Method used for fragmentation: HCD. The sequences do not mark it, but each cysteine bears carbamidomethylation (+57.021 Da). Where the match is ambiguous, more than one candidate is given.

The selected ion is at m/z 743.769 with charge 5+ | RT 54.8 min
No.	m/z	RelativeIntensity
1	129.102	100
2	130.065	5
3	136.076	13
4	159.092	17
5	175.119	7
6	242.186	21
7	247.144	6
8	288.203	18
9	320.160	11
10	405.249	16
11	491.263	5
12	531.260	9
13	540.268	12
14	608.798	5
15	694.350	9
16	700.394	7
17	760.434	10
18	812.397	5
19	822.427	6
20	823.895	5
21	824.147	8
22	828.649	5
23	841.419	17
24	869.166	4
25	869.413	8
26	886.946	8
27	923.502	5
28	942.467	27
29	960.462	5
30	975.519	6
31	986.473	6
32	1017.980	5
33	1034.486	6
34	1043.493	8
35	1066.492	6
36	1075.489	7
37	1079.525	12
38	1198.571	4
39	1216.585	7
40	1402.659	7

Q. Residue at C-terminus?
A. Arginine, symbol R.

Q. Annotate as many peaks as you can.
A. 175.119 [y1+], 288.203 [y2+], 694.350 [y5+], 841.419 [y6+], 942.467 [y7+], 1079.525 [y8+], 540.268 [y8++], 1216.585 [y9+], 608.798 [y9++], 1402.659 [y10+], 822.427 [y12++], 886.946 [y13++], 960.462 [y14++], 1017.980 [y15++], 1075.489 [y16++], 242.186 [b2+], 405.249 [b3+], 531.260 [y8-H2O++], 1198.571 [y9-H2O+], 1043.493 [y16-CH4SO++], 1066.492 [y16-H2O++], 136.076 [imm. Y], 159.092 [imm. W]

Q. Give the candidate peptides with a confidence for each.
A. LKYPIEHGIITNWDDM[+15.9949]EKIWHHTFYNELR (confidence 98%)

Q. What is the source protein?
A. Actin, alpha skeletal muscle (ACTA1, P68133), residues 69 to 97; it is shared, with other genes numbering 1.

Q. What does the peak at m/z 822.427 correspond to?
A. m/z 822.427: y12++, the last 12 residues (KIWHHTFYNELR), charge 2+.

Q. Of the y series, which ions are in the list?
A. y1, y2, y5, y6, y7, y8, y9, y10, y12, y13, y14, y15 and y16.